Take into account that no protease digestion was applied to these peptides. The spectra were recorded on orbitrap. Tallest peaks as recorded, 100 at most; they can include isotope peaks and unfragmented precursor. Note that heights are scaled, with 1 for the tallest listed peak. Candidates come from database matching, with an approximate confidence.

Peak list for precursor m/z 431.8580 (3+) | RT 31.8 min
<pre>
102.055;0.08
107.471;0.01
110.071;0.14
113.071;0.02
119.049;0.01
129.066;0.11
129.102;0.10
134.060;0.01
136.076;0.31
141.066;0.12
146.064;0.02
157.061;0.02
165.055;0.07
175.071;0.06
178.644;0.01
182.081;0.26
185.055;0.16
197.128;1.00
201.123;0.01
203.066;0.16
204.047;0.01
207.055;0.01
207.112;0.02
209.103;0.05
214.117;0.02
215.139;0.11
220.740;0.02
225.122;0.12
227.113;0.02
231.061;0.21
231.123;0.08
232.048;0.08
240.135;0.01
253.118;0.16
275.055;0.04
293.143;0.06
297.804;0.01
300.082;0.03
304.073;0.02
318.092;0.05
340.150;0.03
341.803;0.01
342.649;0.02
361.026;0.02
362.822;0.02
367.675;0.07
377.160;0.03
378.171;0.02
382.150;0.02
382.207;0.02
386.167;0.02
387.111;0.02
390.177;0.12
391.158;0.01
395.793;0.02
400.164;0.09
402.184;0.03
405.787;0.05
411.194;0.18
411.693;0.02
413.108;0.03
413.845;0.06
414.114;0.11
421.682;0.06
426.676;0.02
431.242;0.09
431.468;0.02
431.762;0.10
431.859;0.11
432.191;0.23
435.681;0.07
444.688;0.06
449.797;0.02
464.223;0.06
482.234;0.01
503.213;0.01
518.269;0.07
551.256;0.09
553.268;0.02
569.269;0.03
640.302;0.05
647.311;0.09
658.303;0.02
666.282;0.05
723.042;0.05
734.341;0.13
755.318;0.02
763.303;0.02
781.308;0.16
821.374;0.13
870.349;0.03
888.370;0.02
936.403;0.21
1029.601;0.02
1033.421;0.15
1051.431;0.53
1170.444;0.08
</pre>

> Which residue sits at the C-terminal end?
Tyrosine (Y).

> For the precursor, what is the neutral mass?
The value is 1292.552 Da, the product of (m/z − 1.00728) and 3.

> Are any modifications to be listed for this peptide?
No, nothing to report.

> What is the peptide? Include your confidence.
{"ELDDSSEKHAY": 0.99}

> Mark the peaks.
182.081 -> y1, 253.118 -> y2, 390.177 -> y3, 518.269 -> y4, 647.311 -> y5, 734.341 -> y6, 367.675 -> y6(2+), 821.374 -> y7, 411.194 -> y7(2+), 936.403 -> y8, 1051.431 -> y9, 402.184 -> y7-18(2+), 1033.421 -> y9-18, 225.122 -> b2-18, 340.150 -> b3-18, 102.055 -> a1, 215.139 -> a2, 431.859 -> parent(3+), 157.061 -> int(SS-18), 175.071 -> int(SS), 185.055 -> int(DS-18), 203.066 -> int(DS), 209.103 -> int(HA), 231.061 -> int(DD), 300.082 -> int(DDS-18), 318.092 -> int(DDS), 482.234 -> int(SEKH), 110.071 -> H immonium, 136.076 -> Y immonium, 411.693 -> y7(2+) iso1

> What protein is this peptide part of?
Nuclear pore complex protein Nup133 (NUP133, Q8WUM0), residues 298 to 308.

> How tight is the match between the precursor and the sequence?
With a calculated m/z of 431.8580, the error comes to +0.1 ppm.